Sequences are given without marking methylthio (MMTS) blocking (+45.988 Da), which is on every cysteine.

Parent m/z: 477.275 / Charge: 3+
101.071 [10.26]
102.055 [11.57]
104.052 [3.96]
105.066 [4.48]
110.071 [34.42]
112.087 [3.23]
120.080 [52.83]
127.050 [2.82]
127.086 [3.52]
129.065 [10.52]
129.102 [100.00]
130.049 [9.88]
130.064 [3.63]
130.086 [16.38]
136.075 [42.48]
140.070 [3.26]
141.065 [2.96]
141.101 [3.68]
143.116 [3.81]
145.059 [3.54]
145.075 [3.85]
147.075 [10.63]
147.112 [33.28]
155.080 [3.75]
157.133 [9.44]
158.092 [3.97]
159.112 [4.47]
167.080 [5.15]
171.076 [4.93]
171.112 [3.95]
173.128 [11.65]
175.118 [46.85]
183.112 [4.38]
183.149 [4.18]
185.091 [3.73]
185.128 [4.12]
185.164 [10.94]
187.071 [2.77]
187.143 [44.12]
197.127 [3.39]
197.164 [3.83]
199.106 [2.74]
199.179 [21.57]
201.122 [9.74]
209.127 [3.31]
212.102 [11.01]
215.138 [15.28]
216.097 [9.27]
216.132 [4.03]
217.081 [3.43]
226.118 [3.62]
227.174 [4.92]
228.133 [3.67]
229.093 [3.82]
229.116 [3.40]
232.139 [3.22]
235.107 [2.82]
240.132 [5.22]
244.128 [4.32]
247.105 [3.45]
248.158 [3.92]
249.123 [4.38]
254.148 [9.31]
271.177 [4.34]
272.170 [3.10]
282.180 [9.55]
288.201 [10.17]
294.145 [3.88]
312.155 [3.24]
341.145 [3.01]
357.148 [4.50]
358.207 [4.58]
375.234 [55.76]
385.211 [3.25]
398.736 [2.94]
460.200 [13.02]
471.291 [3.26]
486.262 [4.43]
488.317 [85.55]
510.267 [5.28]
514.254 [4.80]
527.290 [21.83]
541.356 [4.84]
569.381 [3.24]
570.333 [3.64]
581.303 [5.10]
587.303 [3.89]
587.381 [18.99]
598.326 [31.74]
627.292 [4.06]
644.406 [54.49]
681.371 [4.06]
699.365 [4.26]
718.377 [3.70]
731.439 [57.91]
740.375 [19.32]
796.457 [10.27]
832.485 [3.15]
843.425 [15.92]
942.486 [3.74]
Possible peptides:
#1 KLGGGNATSGVISLR (prob. 0.99)
PTMs: none; Theoretical neutral mass: 1428.8049 Da; Cleavages seen: 9 of 14; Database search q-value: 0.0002; Taxon: Saccharomyces cerevisiae; Precursor neutral mass: 1428.803 Da
Ion assignments:
112.09 imm. R-NH3
141.10 b3-H2O++
158.09 y1-NH3+
175.12 y1+
226.12 internal-SGV-H2O
228.13 internal-LGG
229.09 internal-GGN
244.13 internal-SGV
271.18 y2-NH3+
282.18 b3-NH3+
288.20 y2+
358.21 y3-NH3+
375.23 y3+
471.29 y4-NH3+
488.32 y4+
510.27 b6-NH3+
527.29 b6+
569.38 y5-H2O+
570.33 a7+
581.30 b7-NH3+
587.38 y5+
598.33 b7+
644.41 y6+
681.37 b8-H2O+
699.37 b8+
731.44 y7+
832.49 y8+
843.43 b10+
942.49 b11+

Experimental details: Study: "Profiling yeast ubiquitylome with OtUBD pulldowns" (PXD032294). The sample is from Saccharomyces cerevisiae. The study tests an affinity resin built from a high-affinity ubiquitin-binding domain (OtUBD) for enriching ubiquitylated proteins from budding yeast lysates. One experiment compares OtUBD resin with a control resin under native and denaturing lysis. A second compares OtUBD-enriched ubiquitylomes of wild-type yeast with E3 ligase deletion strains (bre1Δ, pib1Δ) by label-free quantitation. Conditions of this sample: material: whole cell lysate, affinity pulldown eluate; medium: YPD; time: mid-exponential phase. The digesting enzyme was trypsin. The instrument was Q Exactive.